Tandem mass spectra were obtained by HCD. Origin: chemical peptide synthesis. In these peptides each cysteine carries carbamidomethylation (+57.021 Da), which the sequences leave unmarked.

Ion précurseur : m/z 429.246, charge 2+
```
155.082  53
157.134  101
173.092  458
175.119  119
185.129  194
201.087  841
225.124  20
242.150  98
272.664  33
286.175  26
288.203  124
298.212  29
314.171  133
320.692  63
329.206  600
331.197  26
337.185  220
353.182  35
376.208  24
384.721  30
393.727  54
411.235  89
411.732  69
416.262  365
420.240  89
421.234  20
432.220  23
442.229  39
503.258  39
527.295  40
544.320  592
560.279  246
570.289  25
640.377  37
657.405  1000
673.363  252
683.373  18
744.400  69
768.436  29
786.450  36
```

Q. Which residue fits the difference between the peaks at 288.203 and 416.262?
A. The residue mass of glutamine (Q) is 128.059, which matches the gap of 128.059.

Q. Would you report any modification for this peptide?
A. Modifications to report: none.

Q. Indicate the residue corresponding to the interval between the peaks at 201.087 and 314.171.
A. They sit 113.084 apart, and that matches leucine or isoleucine (L/I) (residue mass 113.084).

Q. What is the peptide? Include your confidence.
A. AELQQLR, near certain

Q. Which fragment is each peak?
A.
173.092  a2
175.119  y1
201.087  b2
242.150  int. LQ
272.664  y4 2+
286.175  a3
288.203  y2
314.171  b3
320.692  y5-NH3 2+
329.206  y5 2+
384.721  y6-H2O 2+
393.727  y6 2+
416.262  y3
420.240  precursor-H2O 2+
442.229  b4
527.295  y4-NH3
544.320  y4
570.289  b5
640.377  y5-NH3
657.405  y5
683.373  b6
768.436  y6-H2O
786.450  y6